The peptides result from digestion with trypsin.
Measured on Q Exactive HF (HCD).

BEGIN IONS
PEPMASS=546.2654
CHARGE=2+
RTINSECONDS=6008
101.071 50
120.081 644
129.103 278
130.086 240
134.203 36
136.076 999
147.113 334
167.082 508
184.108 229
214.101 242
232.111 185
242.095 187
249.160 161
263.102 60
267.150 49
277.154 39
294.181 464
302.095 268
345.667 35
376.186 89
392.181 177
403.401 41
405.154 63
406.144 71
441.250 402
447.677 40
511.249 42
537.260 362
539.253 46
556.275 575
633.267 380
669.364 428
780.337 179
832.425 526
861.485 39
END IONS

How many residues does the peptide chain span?
8 residues in total.

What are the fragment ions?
[(147.113, "y1 +K"), (294.181, "y2 +F"), (441.250, "y3 +F"), (556.275, "y4 +D"), (669.364, "y5 +L"), (832.425, "y6 +Y"), (129.103, "y1-H2O"), (130.086, "y1-NH3"), (277.154, "y2-NH3"), (539.253, "y4-NH3"), (242.095, "b2-H2O"), (406.144, "b3-NH3"), (633.267, "b5-H2O"), (780.337, "b6-H2O"), (101.071, "a1"), (232.111, "a2"), (537.260, "precursor-H2O^2+"), (263.102, "internal DF"), (376.186, "internal LDF"), (392.181, "internal YLD"), (120.081, "F immonium"), (136.076, "Y immonium")]

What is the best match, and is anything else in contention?
QMYLDFFK - 99%

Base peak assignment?
Peak m/z 136.076 -> Y immonium: the immonium ion of tyrosine.

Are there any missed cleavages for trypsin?
Missed cleavages: none.

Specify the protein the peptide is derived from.
Alanine--tRNA ligase (alaS, A0A3Q8D017, Liquorilactobacillus nagelii), residues 11 to 18; number of other genes with the same peptide: 1.

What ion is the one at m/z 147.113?
Peak at m/z 147.113, assigned y1: the last residue (K), charge 1+.